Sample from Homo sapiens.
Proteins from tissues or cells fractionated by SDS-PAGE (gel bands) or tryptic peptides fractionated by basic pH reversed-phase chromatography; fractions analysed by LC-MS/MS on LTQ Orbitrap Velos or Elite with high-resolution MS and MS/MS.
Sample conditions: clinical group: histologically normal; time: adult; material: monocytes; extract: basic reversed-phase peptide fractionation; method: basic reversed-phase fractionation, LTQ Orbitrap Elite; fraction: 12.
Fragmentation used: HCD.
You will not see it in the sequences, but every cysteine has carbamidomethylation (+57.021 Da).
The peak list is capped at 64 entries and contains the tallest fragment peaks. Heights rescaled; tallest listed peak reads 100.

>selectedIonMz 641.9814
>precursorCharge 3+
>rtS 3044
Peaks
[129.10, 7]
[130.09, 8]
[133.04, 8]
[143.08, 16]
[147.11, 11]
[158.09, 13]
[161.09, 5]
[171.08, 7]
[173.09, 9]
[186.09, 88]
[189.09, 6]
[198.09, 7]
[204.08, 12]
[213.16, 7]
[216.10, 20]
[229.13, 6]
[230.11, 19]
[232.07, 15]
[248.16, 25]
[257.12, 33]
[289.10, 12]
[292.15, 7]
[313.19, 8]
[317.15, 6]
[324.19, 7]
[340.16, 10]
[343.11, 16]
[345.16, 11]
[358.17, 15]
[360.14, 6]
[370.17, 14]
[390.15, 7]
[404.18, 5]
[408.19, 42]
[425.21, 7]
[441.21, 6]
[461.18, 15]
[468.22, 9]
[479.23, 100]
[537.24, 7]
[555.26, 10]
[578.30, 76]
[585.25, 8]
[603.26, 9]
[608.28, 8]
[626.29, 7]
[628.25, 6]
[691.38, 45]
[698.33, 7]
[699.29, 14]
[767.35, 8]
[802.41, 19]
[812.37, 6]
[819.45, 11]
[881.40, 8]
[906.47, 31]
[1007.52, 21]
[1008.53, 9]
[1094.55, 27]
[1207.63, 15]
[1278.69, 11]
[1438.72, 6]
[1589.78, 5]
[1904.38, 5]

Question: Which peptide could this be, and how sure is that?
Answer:
#1 [Carbamyl]-AAATQCALSTSQLVACTK (secure)

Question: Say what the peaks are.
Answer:
- y1-H2O, 129.10
- y1-NH3, 130.09
- immonium C(cam), 133.04
- internal-AA, 143.08
- y1, 147.11
- a2, 158.09
- internal-ST-CO, 161.09
- internal-ST-H2O, 171.08
- internal-AT, 173.09
- b2, 186.09
- internal-ST, 189.09
- internal-SQ-H2O, 198.09
- internal-CA-CO, 204.08
- internal-LV, 213.16
- internal-SQ, 216.10
- a3, 229.13
- internal-TQ, 230.11
- internal-CA, 232.07
- y2, 248.16
- b3, 257.12
- internal-QC, 289.10
- internal-TSQ, 317.15
- b4-H2O, 340.16
- internal-CAL, 345.16
- b4, 358.17
- internal-QCA, 360.14
- internal-TQC, 390.15
- internal-STSQ, 404.18
- y3, 408.19
- internal-ATQC, 461.18
- b5-H2O, 468.22
- y4, 479.23
- y5, 578.30
- b6-H2O, 628.25
- y6, 691.38
- b7-H2O, 699.29
- y7-NH3, 802.41
- b8-H2O, 812.37
- y8, 906.47
- y9, 1007.52
- y10, 1094.55
- y11, 1207.63

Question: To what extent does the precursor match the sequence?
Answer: The m/z calculates to 641.9803, so the error is +1.8 ppm.

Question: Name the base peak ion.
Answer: The ion observed at m/z 479.23 is y4. It represents the last 4 residues (ACTK), charge 1+.